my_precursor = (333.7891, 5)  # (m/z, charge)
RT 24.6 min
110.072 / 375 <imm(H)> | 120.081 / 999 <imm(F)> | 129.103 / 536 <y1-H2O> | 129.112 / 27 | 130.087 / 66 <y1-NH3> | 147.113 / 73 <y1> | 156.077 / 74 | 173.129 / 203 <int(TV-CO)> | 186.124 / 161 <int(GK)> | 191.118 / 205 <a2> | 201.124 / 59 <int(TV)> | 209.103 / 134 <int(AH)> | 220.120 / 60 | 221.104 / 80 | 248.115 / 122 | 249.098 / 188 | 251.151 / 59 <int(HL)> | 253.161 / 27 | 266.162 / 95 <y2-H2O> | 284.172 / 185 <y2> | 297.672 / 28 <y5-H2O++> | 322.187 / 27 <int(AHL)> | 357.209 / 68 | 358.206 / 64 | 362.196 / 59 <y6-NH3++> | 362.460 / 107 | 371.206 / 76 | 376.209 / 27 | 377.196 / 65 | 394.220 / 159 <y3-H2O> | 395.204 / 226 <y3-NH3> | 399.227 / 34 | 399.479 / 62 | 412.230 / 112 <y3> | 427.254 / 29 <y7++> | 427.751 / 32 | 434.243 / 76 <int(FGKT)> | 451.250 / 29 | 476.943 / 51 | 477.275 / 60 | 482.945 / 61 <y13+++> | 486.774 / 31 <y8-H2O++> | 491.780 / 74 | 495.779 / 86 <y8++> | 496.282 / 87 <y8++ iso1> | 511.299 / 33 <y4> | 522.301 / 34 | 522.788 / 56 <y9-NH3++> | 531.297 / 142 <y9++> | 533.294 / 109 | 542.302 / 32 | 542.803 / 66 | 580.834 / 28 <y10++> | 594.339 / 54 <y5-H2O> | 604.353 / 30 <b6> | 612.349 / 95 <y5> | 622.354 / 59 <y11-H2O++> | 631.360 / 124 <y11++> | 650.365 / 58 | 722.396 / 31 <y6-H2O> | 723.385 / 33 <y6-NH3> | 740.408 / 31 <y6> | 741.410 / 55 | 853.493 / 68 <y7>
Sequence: AFGKTVAHLQTVQHK - secure
Modifications: none; Formula: C75H121N23O20; Precursor mass error: -4.0 ppm; Intensity explained: 75%; Bonds covered: 12 of 14; Protein: Long-chain specific acyl-CoA dehydrogenase, mitochondrial (ACADL, P28330); Taxon: Homo sapiens

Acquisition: Species: Homo sapiens. Protease used: trypsin. These are HCD spectra.